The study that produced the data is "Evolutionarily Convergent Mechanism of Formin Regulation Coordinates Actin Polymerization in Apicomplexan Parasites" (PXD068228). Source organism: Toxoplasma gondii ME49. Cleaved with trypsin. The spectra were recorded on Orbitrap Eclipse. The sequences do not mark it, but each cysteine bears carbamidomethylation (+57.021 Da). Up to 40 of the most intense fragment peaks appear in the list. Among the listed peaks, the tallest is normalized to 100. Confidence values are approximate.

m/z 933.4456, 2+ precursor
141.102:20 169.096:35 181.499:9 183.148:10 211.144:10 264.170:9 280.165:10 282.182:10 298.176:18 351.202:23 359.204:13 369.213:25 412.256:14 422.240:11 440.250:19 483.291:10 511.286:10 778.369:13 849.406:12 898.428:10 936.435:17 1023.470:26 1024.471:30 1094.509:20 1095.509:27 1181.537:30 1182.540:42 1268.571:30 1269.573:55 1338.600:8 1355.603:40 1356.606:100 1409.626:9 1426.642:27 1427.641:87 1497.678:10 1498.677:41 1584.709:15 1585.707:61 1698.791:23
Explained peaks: 359.204 = y3, 778.369 = y8, 849.406 = y9, 936.435 = y10, 1023.470 = y11, 1094.509 = y12, 1181.537 = y13, 1268.571 = y14, 1355.603 = y15, 1426.642 = y16, 1497.678 = y17, 1584.709 = y18, 169.096 = b2, 282.182 = b3, 369.213 = b4, 440.250 = b5, 511.286 = b6, 1409.626 = y16-NH3, 264.170 = b3-H2O, 351.202 = b4-H2O, 422.240 = b5-H2O, 141.102 = a2, 412.256 = a5, 483.291 = a6, 183.148 = internal PL-CO, 211.144 = internal PL, 280.165 = internal PLS-H2O, 298.176 = internal PLS, 1024.471 = y11 M+1, 1095.509 = y12 M+1, 1182.540 = y13 M+1
Putative peptide: APLSAASSSASSASSASSPSR
Posterior probability: 0.99
Not ruled out: n/a
Mods: none
Elemental formula: C73H124N24O33
Monoisotopic mass: 1864.8763 Da
Mass error: +0.2 ppm
Matched intensity: 60%
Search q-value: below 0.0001
From protein: Transmembrane protein (TGME49_293320, S8GVI5)
Species: Toxoplasma gondii
Order taken from the database: A1-P2, S14-S18, P19-R21